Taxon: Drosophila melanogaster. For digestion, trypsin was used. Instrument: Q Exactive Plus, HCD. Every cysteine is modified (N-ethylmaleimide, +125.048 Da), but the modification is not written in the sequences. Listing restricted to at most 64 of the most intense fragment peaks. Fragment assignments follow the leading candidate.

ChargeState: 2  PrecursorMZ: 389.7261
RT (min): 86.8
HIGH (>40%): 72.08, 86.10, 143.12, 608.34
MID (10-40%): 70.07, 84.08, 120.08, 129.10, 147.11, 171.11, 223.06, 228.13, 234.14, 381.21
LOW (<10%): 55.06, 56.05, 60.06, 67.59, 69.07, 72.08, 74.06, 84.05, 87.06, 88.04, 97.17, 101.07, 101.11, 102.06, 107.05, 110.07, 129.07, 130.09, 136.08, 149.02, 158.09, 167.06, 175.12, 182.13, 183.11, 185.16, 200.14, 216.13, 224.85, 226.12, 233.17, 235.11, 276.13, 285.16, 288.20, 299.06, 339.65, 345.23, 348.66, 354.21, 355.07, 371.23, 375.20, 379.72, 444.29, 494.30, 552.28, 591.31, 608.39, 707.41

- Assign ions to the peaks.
  - 72.08: V immonium
- 84.08: K-NH3 immonium
- 86.10: L/I immonium
- 87.06: N immonium
- 101.11: K immonium
- 120.08: F immonium
- 129.10: y1-H2O
- 130.09: y1-NH3
- 143.12: a2
- 147.11: y1
- 171.11: b2
- 200.14: internal NL-CO
- 216.13: y2-H2O
- 228.13: internal NL
- 234.14: y2
- 235.11: internal FS
- 285.16: b3
- 354.21: y6^2
- 375.20: internal NLF
- 381.21: y3
- 494.30: y4
- 591.31: y5-NH3
- 608.34: y5
- 707.41: y6

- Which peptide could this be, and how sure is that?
  AVNLFSK 99%

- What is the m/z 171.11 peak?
  Ion: b2. m/z: 171.11. Corresponds to the first 2 residues (AV), charge 1+.

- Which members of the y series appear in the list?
  y1, y2, y3, y4, y5 and y6.